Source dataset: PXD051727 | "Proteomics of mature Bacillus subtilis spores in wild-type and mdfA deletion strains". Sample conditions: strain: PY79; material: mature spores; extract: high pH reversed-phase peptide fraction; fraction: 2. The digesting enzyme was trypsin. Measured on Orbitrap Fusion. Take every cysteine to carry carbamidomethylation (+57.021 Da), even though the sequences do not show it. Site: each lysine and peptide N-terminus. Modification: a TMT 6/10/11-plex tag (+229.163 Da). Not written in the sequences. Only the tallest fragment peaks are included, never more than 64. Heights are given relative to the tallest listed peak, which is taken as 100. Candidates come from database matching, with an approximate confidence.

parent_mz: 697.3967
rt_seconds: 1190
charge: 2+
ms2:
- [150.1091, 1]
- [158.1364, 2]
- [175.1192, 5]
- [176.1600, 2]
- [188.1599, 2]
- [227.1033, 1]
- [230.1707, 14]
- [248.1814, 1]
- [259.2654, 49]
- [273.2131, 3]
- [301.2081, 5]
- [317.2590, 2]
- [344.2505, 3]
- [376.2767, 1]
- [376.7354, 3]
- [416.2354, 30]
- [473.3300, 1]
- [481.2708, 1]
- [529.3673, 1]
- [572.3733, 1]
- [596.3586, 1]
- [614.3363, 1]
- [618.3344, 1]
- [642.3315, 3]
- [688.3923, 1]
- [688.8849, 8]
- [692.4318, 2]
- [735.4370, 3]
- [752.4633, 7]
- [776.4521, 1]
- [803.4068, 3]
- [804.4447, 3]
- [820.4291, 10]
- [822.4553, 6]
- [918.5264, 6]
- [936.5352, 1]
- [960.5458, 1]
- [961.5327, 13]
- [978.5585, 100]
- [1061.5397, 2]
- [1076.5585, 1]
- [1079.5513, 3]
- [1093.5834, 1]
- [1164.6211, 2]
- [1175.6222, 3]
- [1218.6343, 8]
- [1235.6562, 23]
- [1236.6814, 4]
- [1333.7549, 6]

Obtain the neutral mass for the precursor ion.
Take the m/z, subtract 1.00728, multiply what remains by 2, and you get 1392.779 Da.

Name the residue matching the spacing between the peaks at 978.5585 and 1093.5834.
The match is aspartate (D): gap 115.0249, residue mass 115.0269.

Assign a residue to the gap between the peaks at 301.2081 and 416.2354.
For a gap of 115.0273, the match is aspartate (D), with residue mass 115.0269.

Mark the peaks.
175.1192 → y1 +R
752.4633 → y4 +YGK
376.7354 → y4++
978.5585 → y6 +PE
1093.5834 → y7 +D
301.2081 → b1 +A
416.2354 → b2 +D
642.3315 → b4 +PE
572.3733 → y3-NH3
735.4370 → y4-NH3
960.5458 → y6-H2O
961.5327 → y6-NH3
481.2708 → y6-NH3++
1076.5585 → y7-NH3
273.2131 → a1
614.3363 → a4
688.3923 → precursor-H2O++
688.8849 → precursor-NH3++
227.1033 → PE internal
804.4447 → PEYGK internal
230.1707 → whole tag

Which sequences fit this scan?
ADPEYGKR (confidence 98%)

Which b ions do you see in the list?
b1, b2 and b4.

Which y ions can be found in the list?
y1, y4, y6 and y7.

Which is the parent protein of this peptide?
Vegetative catalase (katA, P26901), residues 463 to 470.

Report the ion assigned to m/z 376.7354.
That's y4++ at m/z 376.7354, in other words the last 4 residues (YGKR), charge 2+.